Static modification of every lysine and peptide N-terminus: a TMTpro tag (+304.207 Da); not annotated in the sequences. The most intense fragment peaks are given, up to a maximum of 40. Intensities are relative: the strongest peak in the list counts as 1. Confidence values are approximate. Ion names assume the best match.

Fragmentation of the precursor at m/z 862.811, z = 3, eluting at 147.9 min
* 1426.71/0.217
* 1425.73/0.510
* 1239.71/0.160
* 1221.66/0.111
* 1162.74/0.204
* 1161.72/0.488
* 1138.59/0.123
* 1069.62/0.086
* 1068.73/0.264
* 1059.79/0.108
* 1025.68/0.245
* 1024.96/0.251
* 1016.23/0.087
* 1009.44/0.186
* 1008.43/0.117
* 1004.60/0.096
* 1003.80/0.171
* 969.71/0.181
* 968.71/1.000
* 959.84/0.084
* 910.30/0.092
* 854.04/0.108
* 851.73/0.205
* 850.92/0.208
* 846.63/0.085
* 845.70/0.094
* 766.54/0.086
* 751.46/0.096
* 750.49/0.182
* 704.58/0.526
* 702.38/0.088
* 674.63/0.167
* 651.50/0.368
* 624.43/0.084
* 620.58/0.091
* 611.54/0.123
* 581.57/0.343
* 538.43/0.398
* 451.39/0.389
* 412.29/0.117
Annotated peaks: 968.71 is b14^2+, 704.58 is b10-H2O^2+, 1425.73 is b10, 1161.72 is y7, 538.43 is y2, 451.39 is y1, 651.50 is y3, 581.57 is y7^2+, 1068.73 is b16^2+, 1024.96 is b15^2+, 1426.71 is b10 M+1, 1162.74 is y7 M+1, 1009.44 is b7, 750.49 is y4, 674.63 is y8^2+, 1239.71 is b9, 611.54 is b9-H2O^2+, 1138.59 is b8, 412.29 is b5^2+, 1221.66 is b9-H2O, 1059.79 is b16-H2O^2+, 751.46 is y4 M+1, 620.58 is b9^2+, 1016.23 is b15-H2O^2+, 766.54 is b4
Candidate: NSLFGSVETWPWQVLSK
ID confidence: 0.99
PTMs: only the fixed ones; Cleavages seen: 10 of 16; Neutral mass: 2585.411 Da; Order not shown by the fragments: N1-F4, S6-V7, P11-Q13

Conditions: The sample was prepared from Homo sapiens. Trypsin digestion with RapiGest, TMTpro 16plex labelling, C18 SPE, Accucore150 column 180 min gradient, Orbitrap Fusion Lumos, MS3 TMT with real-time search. Recorded for this sample: strain: HEK293T; material: cultured cells; extract: AHA-labelled newly synthesized proteins, streptavidin enrichment. Proteolytic enzyme: trypsin. The instrument in this experiment was Orbitrap Fusion Lumos; ions were fragmented by CID. Fragment masses are of low resolution, good to about 0.5 m/z.